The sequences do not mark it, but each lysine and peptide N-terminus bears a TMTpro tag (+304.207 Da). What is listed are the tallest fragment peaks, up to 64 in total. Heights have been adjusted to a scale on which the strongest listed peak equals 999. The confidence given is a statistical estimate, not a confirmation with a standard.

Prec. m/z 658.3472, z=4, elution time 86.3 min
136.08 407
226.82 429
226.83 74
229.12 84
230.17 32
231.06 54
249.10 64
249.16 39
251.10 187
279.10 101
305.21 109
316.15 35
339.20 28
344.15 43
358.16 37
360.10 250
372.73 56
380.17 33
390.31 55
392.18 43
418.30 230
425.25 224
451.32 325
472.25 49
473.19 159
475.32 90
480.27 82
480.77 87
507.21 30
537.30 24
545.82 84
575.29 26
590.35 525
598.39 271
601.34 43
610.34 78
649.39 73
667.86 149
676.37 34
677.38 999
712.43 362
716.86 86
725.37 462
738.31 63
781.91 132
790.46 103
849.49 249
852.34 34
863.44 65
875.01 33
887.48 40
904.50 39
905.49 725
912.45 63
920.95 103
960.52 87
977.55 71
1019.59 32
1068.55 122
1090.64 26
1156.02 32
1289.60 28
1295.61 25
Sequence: IGDSIDYLDDEIQHNFK (prob. 99%)
Mods: only the fixed ones
Chemical formula: C105[13C]14H182N24[15N]4O38
Precursor mass error: +2.9 ppm
Intensity explained: 86%
Bond coverage: 16 of 16
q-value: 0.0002
From protein: 3-ketoacyl-ACP reductase (B9G79_16280, A0A1Z3NC12)
Residues: 108-124
Protein's organism: Bdellovibrio bacteriovorus
Precursor neutral mass: 2629.360 Da
Order taken from the database: none
Fragment matches: 136.08 [imm(Y)] | 229.12 [int ID] | 231.06 [int DD] | 251.10 [int DY-CO] | 279.10 [int DY] | 305.21 [cleaved tag] | 316.15 [int DSI] | 344.15 [int LDD] | 358.16 [int DEI] | 360.10 [int DDE] | 380.17 [int QHN] | 390.31 [a1] | 392.18 [int IDY] | 418.30 [b1] | 425.25 [y4^2] | 451.32 [y1] | 473.19 [int LDDE] | 475.32 [b2] | 480.77 [y5-NH3^2] | 507.21 [int DYLD] | 537.30 [y6-NH3^2] | 545.82 [y6^2] | 590.35 [b3] | 598.39 [y2] | 601.34 [y7-H2O^2] | 610.34 [y7^2] | 649.39 [a4] | 667.86 [y8^2] | 677.38 [b4] | 712.43 [y3] | 716.86 [y9-NH3^2] | 725.37 [y9^2] | 781.91 [y10^2] | 790.46 [b5] | 849.49 [y4] | 863.44 [y11^2] | 887.48 [b6-H2O] | 905.49 [b6] | 912.45 [y12-NH3^2] | 920.95 [y12^2] | 960.52 [y5-NH3] | 977.55 [y5] | 1068.55 [b7] | 1090.64 [y6]

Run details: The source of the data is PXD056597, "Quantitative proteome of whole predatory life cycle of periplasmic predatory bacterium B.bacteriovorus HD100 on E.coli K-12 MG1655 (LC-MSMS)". Derived from Bdellovibrio bacteriovorus HD100. Proteins were digested with trypsin. Instrument used: Orbitrap Fusion Lumos.